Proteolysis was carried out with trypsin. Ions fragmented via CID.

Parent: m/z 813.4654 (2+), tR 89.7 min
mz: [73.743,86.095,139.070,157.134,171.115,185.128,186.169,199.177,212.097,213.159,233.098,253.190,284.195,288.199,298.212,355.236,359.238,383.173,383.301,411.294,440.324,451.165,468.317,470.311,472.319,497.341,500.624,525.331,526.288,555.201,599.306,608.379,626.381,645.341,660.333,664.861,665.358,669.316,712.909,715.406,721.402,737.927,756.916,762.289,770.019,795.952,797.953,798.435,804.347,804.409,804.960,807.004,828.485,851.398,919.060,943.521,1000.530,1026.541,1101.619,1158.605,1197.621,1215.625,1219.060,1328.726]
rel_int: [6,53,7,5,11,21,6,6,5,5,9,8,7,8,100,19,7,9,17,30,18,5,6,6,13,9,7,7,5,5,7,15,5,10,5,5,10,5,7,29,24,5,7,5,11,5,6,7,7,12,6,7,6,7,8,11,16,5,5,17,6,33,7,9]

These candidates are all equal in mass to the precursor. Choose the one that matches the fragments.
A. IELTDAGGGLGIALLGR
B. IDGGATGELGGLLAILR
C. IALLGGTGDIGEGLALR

IALLGGTGDIGEGLALR, choice C.

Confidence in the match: secure, 99%
Peaks accounted for:
Imm-L/I	86.10
a2	157.13
b2	185.13
internal LLG	284.20
y2	288.20
b3	298.21
y3	359.24
a4	383.30
b4	411.29
a5	440.32
b5	468.32
y4	472.32
a6	497.34
b6	525.33
y13-H2O²⁺	599.31
b7-H2O	608.38
b7	626.38
y14²⁺	664.86
y7	715.41
y15²⁺	721.40
y16²⁺	756.92
b9	798.44
p-NH3²⁺	804.96
y8	828.49
y9	943.52
y10	1000.53
y12	1158.61
y13-H2O	1197.62
y13	1215.63
y14	1328.73